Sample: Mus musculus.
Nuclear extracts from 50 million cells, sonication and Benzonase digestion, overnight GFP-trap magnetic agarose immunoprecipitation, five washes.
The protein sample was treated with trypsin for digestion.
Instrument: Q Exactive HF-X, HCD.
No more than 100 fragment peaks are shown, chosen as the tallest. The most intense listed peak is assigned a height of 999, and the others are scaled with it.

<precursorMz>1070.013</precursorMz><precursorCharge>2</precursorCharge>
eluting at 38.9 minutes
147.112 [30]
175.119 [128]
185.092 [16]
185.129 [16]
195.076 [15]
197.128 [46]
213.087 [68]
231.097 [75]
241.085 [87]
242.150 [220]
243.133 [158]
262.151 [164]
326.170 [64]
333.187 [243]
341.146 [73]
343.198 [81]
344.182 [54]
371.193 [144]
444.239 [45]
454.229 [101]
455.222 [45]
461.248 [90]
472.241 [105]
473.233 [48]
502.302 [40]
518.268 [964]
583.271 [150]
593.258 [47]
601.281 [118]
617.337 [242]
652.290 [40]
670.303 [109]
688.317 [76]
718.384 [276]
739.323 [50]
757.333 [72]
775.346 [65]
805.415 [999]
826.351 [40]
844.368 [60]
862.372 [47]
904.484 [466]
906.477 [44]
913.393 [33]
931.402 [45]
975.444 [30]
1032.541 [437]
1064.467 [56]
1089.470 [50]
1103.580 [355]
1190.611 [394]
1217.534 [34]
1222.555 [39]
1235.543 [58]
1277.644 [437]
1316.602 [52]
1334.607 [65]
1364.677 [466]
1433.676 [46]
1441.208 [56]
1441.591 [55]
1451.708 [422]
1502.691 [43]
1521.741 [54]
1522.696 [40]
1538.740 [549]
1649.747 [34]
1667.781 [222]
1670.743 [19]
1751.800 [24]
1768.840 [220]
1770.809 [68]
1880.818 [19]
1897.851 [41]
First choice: GALETESSSSSAQVSTVGQASR
Certainty: almost certain
Mods: none; Formula: C84H143N27O38; Bonds covered: 19 of 21; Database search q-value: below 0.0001; Source protein: Trinucleotide repeat-containing gene 6B protein (Tnrc6b, Q8BKI2); Residues: 360-381; Organism: Mus musculus; Neutral mass: 2138.011 Da
Labelled peaks: 805.415 y8 | 518.268 y5 | 1538.740 y16 | 904.484 y9 | 1364.677 y14 | 1032.541 y10 | 1277.644 y13 | 1451.708 y15 | 1190.611 y12 | 1103.580 y11 | 718.384 y7 | 333.187 y3 | 617.337 y6 | 1667.781 y17 | 242.150 b3 | 1768.840 y18 | 262.151 y2 | 243.133 int(LE) | 583.271 b6-H2O | 371.193 b4 | 175.119 y1 | 601.281 b6 | 670.303 b7-H2O | 472.241 b5 | 454.229 b5-H2O | 461.248 y4 | 343.198 a4 | 688.317 b7 | 231.097 int(ET) | 757.333 b8-H2O | 213.087 int(ET-H2O) | 775.346 b8 | 1334.607 b14 | 326.170 int(LET-H2O) | 844.368 b9-H2O | 1235.543 b13 | 344.182 int(LET) | 1316.602 b14-H2O | 1089.470 b12-H2O | 862.372 b9 | 931.402 b10-H2O | 1522.696 b16 | 1217.534 b13-H2O | 1751.800 y18-NH3 | 185.129 int(AL)